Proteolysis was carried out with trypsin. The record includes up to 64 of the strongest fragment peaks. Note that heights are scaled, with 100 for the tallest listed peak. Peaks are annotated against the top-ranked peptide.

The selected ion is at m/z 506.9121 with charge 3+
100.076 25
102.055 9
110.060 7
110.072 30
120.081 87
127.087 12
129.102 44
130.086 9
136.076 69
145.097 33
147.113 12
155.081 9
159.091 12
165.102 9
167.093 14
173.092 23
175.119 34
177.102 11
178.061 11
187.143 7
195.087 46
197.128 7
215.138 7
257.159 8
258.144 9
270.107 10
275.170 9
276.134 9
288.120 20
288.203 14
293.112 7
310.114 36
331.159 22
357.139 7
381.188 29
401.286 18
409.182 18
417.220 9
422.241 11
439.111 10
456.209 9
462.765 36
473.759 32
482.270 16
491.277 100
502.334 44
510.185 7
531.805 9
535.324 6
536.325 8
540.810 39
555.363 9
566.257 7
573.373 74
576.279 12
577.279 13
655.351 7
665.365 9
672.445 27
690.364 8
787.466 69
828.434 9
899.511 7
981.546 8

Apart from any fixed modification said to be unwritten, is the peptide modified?
Yes. Modification(s): trioxidation on C4.

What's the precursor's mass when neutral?
In daltons, 1517.714, from (m/z − 1.00728) × 3.

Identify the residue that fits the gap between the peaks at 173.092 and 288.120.
Difference 115.028, in line with aspartate (D) (residue mass 115.027).

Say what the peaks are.
- 175.119: y1 +R
- 288.203: y2 +L
- 401.286: y3 +L
- 502.334: y4 +T
- 573.373: y5 +A
- 672.445: y6 +V
- 787.466: y7 +D
- 462.765: y8++ +H
- 981.546: y9 +G
- 491.277: y9++
- 540.810: y10++ +V
- 173.092: b2 +AT
- 288.120: b3 +D
- 439.111: b4 +C(+47.98)
- 555.363: y5-H2O
- 482.270: y9-H2O++
- 531.805: y10-H2O++
- 155.081: b2-H2O
- 270.107: b3-H2O
- 145.097: a2
- 167.093: int. GH-CO
- 187.143: int. TL-CO
- 195.087: int. GH
- 197.128: int. TL-H2O
- 215.138: int. TL
- 310.114: int. GHD
- 409.182: int. VGHD
- 110.072: imm H

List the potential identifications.
ATDC(+47.98)VGHDVATLLR
How sure: fairly high

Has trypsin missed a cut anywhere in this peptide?
None present.

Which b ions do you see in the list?
b2, b3 and b4.

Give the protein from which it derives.
Hexokinase-1 (Hk1, P17710), residues 681 to 694.